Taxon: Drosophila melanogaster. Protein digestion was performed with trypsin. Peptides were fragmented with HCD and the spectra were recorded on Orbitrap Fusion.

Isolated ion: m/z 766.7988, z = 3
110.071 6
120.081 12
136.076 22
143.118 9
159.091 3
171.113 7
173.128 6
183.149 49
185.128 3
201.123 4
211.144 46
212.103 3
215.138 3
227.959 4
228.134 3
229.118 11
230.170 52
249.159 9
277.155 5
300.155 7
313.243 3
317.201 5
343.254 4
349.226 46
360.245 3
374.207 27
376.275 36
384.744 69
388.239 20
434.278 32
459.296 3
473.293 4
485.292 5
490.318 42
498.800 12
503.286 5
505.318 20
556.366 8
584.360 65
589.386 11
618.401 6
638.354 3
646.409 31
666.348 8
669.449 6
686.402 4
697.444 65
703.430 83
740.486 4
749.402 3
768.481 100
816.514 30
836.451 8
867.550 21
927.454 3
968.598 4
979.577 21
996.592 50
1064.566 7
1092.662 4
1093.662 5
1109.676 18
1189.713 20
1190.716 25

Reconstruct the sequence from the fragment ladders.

Precursor m/z 766.7988, charge 3+, neutral mass 2297.375 Da.

y series | from C-terminus | start H2O + H+ (19.018):
y1 376.275: +357.257 = K(+229.16)
y2 490.318: +114.043 = N
y3 589.386: +99.068 = V
y4 646.409: +57.023 = G
y5 703.430: +57.021 = G
y6 816.514: +113.084 = L/I
y7 979.577: +163.063 = Y
y8 1092.662: +113.085 = L/I
y9 1189.713: +97.051 = P
Remaining mass between the last y ion and MH+: 1108.67 = a stretch of undetermined residues

From the N-terminus, the b series, with one proton (1.007) as its origin:
b1 317.201: +316.194 = S with the terminal +229.16
b2 388.239: +71.038 = A
b3 485.292: +97.053 = P
b4 584.360: +99.068 = V
b5 697.444: +113.084 = L/I
b6 768.481: +71.037 = A
b7 867.550: +99.069 = V
b8 996.592: +129.042 = E
b9 1109.676: +113.084 = L/I

The match is [+229.1629]-SAPVLAVELPIYLGGVNK[+229.1629] (calculated mass 2297.376 Da). The masses do not tell L from I, so that choice is not read from the ladders.

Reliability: 99%
Ion assignments:
* 376.275 = y1
* 490.318 = y2
* 589.386 = y3
* 646.409 = y4
* 703.430 = y5
* 816.514 = y6
* 979.577 = y7
* 1092.662 = y8
* 1189.713 = y9
* 317.201 = b1
* 388.239 = b2
* 485.292 = b3
* 584.360 = b4
* 697.444 = b5
* 768.481 = b6
* 867.550 = b7
* 996.592 = b8
* 1109.676 = b9
* 473.293 = y2-NH3
* 686.402 = y5-NH3
* 360.245 = a2
* 556.366 = a4
* 669.449 = a5
* 740.486 = a6
* 968.598 = a8
* 143.118 = internal AV-CO
* 171.113 = internal AV
* 183.149 = internal LP-CO
* 185.128 = internal LA
* 201.123 = internal VE-CO
* 211.144 = internal LP
* 228.134 = internal LGG
* 229.118 = internal VE
* 249.159 = internal IY-CO
* 277.155 = internal IY
* 300.155 = internal AVE
* 374.207 = internal PIY
* 136.076 = imm. Y
* 230.170 = intact tag
* 1093.662 = y8 13C
* 1190.716 = y9 13C